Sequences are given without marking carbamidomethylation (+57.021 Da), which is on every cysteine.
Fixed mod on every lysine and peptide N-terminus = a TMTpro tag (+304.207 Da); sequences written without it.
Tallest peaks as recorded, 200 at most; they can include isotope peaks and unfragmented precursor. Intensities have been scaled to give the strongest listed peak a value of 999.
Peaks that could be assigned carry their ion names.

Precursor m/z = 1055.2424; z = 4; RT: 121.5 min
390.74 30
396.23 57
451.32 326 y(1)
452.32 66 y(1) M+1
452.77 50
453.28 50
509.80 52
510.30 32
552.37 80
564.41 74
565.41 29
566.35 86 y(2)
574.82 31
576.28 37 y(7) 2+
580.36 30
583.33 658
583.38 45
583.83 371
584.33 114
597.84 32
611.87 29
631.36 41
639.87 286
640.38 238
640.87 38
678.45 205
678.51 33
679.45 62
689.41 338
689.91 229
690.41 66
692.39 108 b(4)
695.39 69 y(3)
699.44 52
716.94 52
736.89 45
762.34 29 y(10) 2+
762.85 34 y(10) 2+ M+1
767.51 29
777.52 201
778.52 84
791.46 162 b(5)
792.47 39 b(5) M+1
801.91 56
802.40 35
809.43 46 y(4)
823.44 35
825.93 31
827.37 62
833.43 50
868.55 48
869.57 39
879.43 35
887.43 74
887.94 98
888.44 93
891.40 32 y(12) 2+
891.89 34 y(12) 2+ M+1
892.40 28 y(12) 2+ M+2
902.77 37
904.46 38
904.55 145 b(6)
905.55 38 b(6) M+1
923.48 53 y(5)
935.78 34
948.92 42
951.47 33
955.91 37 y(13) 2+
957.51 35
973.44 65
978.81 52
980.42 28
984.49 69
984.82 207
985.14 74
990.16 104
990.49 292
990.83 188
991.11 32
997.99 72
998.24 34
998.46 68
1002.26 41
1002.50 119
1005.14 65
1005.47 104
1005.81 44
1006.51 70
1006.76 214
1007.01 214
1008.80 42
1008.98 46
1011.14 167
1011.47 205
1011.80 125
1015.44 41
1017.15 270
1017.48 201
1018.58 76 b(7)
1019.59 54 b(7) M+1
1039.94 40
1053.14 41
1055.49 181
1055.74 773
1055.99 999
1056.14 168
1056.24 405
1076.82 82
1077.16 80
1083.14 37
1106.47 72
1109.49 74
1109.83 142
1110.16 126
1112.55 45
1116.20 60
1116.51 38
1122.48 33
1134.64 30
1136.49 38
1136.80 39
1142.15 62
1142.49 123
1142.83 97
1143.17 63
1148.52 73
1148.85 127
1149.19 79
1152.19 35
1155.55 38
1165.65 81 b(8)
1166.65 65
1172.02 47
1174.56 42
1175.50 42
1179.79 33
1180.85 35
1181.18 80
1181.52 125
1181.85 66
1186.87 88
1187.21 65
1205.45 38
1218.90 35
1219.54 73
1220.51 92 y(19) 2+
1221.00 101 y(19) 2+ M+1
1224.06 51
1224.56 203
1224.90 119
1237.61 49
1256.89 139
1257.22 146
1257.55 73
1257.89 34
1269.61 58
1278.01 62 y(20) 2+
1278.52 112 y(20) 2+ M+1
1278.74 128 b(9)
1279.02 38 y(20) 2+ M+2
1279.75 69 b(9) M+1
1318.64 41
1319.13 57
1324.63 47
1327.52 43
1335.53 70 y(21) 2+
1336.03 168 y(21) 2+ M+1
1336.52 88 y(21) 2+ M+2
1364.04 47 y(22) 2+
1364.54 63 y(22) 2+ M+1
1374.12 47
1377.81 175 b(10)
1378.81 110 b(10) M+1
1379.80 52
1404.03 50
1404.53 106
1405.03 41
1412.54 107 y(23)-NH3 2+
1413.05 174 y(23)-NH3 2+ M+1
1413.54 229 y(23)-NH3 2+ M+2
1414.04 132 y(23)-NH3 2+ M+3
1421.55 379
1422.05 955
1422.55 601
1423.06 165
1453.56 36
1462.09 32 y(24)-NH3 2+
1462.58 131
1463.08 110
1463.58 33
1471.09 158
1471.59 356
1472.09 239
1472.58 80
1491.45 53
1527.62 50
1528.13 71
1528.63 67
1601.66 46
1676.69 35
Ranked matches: {"SATQVLNFLVNGDDGGDGNEEEENEENNNNEDK": 0.90}
Modifications: only the fixed ones; Molecular formula: C159[13C]14H267N45[15N]4O73; Calculated monoisotopic mass: 4216.9038 Da; Precursor mass error: +8.7 ppm; Explained intensity: 17%; Taxon: Plasmodium falciparum; Stretches of unproven order: S1-Q4, G15-E20, N24-E26

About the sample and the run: The sample derives from Plasmodium falciparum 3D7. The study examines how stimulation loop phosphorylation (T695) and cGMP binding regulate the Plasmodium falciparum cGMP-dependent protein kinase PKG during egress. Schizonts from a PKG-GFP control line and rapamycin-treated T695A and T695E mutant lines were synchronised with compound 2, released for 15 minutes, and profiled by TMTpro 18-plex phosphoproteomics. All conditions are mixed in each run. Conditions of this sample: strain: 3D7; material: schizonts; treatment: compound 2 for 2 h then washout for 15 min; extract: phosphopeptides (SMOAC TiO2 and Fe-NTA), high pH reversed-phase fraction; tmt mix: PKG-GFP control, pkg T695A and pkg T695E lines (rapamycin treated), 3 biological x 2 technical replicates; fraction: 4. Proteolysis was carried out with trypsin. Fragment spectra were generated by CID and measured on Orbitrap Eclipse.